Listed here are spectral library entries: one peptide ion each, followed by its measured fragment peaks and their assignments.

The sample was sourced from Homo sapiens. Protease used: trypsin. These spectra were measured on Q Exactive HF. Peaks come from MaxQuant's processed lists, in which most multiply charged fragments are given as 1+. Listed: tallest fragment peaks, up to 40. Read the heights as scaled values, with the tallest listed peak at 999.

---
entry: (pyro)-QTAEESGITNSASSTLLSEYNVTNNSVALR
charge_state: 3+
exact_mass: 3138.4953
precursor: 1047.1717
productMz: [155.08, 175.12, 201.09, 201.12, 215.14, 218.03, 218.06, 238.12, 241.08, 242.15, 259.09, 266.11, 284.12, 288.20, 304.50, 312.12, 328.11, 330.13, 359.24, 413.17, 542.21, 545.34, 657.37, 659.38, 668.25, 773.42, 857.44, 874.48, 973.54, 984.44, 1087.57, 1123.62, 1250.64, 1252.62, 1379.67, 1466.72, 1468.69, 1562.73, 1579.79, 2601.61]
rel_int: [96, 289, 510, 93, 90, 316, 177, 106, 132, 150, 213, 192, 184, 122, 131, 140, 93, 214, 254, 423, 460, 129, 97, 111, 396, 300, 85, 999, 207, 93, 439, 126, 542, 96, 152, 408, 110, 106, 459, 103]
ann: [null, "y1", "internal AE", "internal LS", "internal IT", null, null, null, "internal EE-H2O", null, "internal EE", "b3-H2O", "b3", "y2", null, "internal AEE-H2O", null, "internal AEE", "y3", "b4", "b5", "y5", null, "y6", "b7-H2O", "y7", "y8-NH3", "y8", "y9", null, "y10", null, "y11", null, "y12", "y13", null, null, "y14", null]
Estimated probability: 0.99

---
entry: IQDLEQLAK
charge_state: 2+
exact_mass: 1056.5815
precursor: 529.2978
productMz: [147.11, 155.12, 158.09, 173.13, 175.12, 187.14, 197.13, 199.18, 201.12, 215.14, 218.15, 225.12, 242.15, 244.09, 258.11, 286.14, 287.17, 316.15, 327.63, 329.14, 331.23, 340.15, 358.16, 359.20, 412.18, 430.19, 459.29, 463.75, 486.22, 514.30, 588.34, 614.36, 714.41, 720.09, 816.44, 843.46, 844.44, 853.48, 927.47, 944.49]
rel_int: [358, 171, 144, 189, 421, 999, 154, 142, 395, 294, 205, 177, 374, 132, 201, 137, 146, 242, 128, 164, 219, 129, 162, 186, 141, 265, 171, 204, 230, 327, 168, 194, 264, 128, 885, 451, 219, 140, 239, 161]
ann: ["y1", null, null, null, null, null, null, null, "y2-NH3", null, "y2", "b2-NH3", "b2", null, null, null, null, null, null, null, "y3", "b3-NH3", "internal DLE", null, null, null, "y4", "y8-H2O 2+", "internal QDLE", null, "y5", null, null, null, "y7", null, null, null, "y8-NH3", null]
Estimated probability: 0.99